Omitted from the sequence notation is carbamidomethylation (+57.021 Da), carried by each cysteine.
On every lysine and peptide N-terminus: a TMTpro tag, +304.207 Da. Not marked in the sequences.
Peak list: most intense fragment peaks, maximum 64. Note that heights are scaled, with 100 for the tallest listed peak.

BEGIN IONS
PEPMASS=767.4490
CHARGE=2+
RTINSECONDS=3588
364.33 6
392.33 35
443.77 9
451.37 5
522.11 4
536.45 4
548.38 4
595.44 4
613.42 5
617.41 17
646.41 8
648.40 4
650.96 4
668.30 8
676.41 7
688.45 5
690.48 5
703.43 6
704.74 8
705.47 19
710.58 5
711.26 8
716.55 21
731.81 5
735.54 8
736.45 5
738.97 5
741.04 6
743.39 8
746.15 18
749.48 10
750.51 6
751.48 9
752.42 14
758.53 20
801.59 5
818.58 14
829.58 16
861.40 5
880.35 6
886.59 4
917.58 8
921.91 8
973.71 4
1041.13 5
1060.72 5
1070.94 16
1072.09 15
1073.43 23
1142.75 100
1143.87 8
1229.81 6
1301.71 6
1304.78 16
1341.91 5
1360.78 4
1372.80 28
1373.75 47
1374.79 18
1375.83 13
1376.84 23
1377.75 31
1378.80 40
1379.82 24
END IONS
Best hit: SPQVLGSSLSVR 99%
Precursor error: -0.8 ppm; Backbone bonds with an ion: 7 of 11; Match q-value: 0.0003; Organism: Homo sapiens; Neutral mass: 1532.883 Da
Labelled peaks: 648.40 y6, 705.47 y7, 818.58 y8, 917.58 y9, 1142.75 y11, 392.33 b1, 617.41 b3, 716.55 b4, 829.58 b5, 886.59 b6, 973.71 b7, 1060.72 b8, 1341.91 b11-H2O, 364.33 a1, 758.53 precursor-H2O 2+, 1143.87 y11 isotope

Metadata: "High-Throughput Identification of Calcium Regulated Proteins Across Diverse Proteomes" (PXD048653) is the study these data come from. Biological source: Homo sapiens. Recorded for this sample: strain: HEK293T; material: cell lysate, soluble fraction after heating; treatment: thermal gradient 42-62 °C (PISA); fraction: 3. Proteins were cut into peptides with trypsin. Note that the data were acquired on Orbitrap Eclipse with CID fragmentation. Fragment m/z values are accurate only to about 0.5.